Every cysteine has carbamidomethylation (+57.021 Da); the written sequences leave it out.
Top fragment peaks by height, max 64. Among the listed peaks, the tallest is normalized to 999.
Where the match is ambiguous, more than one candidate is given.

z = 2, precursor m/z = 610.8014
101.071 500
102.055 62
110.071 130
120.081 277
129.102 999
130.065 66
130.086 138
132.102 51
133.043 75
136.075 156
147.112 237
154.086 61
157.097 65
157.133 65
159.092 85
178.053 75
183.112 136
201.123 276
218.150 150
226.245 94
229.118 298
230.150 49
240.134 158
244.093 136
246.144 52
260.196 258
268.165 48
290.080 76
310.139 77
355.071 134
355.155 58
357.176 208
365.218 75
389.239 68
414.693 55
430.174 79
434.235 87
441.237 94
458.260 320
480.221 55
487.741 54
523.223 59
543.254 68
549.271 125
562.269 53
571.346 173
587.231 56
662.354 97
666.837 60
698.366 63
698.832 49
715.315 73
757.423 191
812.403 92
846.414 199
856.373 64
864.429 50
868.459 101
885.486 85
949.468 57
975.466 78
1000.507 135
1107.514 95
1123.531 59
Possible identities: {"LDQW(+15.99)LCEKL": "75%"}
What each peak is:
101.071 → immonium Q
102.055 → immonium E
132.102 → y1+
133.043 → immonium C(cam)
159.092 → immonium W
201.123 → a2+
229.118 → b2+
260.196 → y2+
357.176 → b3+
389.239 → y3+
487.741 → y7-H2O++
549.271 → y4+
662.354 → y5+
846.414 → y6-H2O+
864.429 → y6+
975.466 → y7-NH3+
1107.514 → y8+

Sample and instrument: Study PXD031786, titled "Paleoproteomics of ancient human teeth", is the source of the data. Species of origin: Homo sapiens. Conditions of this sample: material: ancient tooth. Digest: trypsin. MS instrument: Orbitrap Exploris 480.